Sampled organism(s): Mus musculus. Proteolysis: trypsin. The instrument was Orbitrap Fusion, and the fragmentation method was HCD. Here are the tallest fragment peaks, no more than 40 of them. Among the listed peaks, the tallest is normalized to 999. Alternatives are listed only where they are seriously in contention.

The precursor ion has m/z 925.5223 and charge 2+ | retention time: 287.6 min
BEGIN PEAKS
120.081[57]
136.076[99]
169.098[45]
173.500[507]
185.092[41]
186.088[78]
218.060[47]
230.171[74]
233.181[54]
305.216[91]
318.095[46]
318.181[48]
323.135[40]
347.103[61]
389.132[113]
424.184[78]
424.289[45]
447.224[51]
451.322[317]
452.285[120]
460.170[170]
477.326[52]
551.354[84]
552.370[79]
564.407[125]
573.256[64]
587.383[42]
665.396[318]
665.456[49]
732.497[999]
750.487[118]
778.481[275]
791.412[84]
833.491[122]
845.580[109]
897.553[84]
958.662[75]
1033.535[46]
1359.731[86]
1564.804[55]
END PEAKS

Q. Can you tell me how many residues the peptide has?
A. 14 residues in total.

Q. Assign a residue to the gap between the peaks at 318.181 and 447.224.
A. Gap 129.043: glutamate (E), residue mass 129.043.

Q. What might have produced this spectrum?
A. FGLEGC[Carbamidomethyl]EVLIPALK[TMTpro], 99%

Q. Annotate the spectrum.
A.
| m/z | ion |
|---|---|
| 120.081 | imm F |
| 169.098 | int. PA |
| 218.060 | int. GC[Carbamidomethyl] |
| 305.216 | cleaved tag |
| 318.181 | b3 |
| 347.103 | int. EGC[Carbamidomethyl] |
| 447.224 | b4 |
| 451.322 | y1 |
| 564.407 | y2 |
| 665.396 | y9-NH3 2+ |
| 732.497 | y4 |
| 845.580 | y5 |
| 958.662 | y6 |

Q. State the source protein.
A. 2-oxoglutarate dehydrogenase complex component E1 (Ogdh, Q60597), residues 278 to 291.

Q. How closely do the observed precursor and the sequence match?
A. The m/z calculates to 925.5245, so the error is -2.4 ppm.

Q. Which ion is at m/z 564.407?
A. m/z 564.407, ion y2, the last 2 residues (LK), charge 1+.